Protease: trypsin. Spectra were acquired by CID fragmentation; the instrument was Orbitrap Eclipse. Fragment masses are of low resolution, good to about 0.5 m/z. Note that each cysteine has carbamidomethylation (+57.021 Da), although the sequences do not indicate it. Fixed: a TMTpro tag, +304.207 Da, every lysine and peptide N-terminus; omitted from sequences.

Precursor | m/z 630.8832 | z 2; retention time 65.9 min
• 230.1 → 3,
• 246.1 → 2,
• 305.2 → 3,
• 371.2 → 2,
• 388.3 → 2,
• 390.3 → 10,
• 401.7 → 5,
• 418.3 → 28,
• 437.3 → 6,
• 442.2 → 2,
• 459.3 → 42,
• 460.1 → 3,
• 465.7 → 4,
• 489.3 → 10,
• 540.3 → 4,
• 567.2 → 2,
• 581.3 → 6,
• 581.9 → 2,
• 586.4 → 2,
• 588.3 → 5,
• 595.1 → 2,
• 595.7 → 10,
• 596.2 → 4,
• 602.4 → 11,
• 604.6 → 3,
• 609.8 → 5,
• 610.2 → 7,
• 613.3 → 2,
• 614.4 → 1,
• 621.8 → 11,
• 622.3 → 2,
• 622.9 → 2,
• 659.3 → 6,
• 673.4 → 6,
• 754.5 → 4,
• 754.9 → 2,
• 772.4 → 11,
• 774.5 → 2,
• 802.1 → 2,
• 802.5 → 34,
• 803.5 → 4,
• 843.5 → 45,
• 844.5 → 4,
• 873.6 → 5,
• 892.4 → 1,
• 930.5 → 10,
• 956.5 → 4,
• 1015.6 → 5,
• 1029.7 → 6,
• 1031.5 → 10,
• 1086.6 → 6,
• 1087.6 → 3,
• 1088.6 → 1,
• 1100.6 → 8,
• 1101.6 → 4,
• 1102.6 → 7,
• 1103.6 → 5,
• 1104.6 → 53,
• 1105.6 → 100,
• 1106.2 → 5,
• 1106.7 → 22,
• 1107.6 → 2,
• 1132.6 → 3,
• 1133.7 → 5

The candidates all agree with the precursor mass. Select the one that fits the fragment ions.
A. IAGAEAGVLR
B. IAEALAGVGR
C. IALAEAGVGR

C
b and y ion matches: 5 for A, 12 for B and 16 for C.

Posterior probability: 99%
Explained peaks: {"y4": 388.3, "y5": 459.3, "y5++": 230.1, "y6": 588.3, "y7": 659.3, "y8": 772.4, "y9": 843.5, "b1": 418.3, "b2": 489.3, "b3": 602.4, "b4": 673.4, "b5": 802.5, "b6": 873.6, "b7": 930.5, "b8": 1029.7, "b9": 1086.6, "y8-H2O": 754.5, "a1": 390.3, "a5": 774.5, "parent-H2O++": 621.8, "y5 isotope": 460.1, "b5 isotope": 803.5, "y9 isotope": 844.5, "b9 isotope": 1087.6}